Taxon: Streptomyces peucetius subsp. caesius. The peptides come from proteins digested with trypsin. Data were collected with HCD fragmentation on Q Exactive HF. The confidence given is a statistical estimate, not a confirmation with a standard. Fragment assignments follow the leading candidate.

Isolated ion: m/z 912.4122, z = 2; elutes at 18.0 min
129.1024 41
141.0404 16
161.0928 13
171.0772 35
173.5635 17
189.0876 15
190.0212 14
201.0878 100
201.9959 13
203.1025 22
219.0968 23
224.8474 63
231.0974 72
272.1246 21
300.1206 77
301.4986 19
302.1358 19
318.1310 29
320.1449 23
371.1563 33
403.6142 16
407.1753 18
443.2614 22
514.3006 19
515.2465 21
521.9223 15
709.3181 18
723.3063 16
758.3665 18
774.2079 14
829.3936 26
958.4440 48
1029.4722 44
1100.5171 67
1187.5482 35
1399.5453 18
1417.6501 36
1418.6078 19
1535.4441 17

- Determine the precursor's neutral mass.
  Subtract 1.00728 from the m/z and multiply the result by 2: 1822.810 Da.

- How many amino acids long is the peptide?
  Number of residues: 18.

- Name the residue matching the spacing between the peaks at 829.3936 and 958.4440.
  Difference 129.0504, in line with glutamate (E) (residue mass 129.0426).

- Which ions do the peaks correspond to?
  161.09: int. ST-CO
171.08: int. ST-H2O
189.09: int. ST
201.09: y2-H2O+
203.10: int. TE-CO
219.10: y2+
231.10: int. TE
272.12: int. AEA
300.12: int. STE-H2O
302.14: y3-H2O+
318.13: int. STE
320.14: y3+
407.18: y4+
443.26: b4+
514.30: b5+
515.25: b10++
709.32: b14++
758.37: b7+
829.39: b8+
958.44: b9+
1029.47: b10+
1100.52: b11+
1187.55: b12+
1417.65: b14+

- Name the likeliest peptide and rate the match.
  1. ADKKADEAEAASTESTEA: 99%

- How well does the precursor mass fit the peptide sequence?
  That is an error of +1.6 ppm, since the calculated m/z is 912.4107.

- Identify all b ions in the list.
  b4, b5, b7, b8, b9, b10, b11, b12 and b14.

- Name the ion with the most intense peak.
  The signal at m/z 201.0878 corresponds to y2-H2O+, namely the last 2 residues (EA), charge 1+ after loss of water.

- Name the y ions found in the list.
  y2, y3 and y4.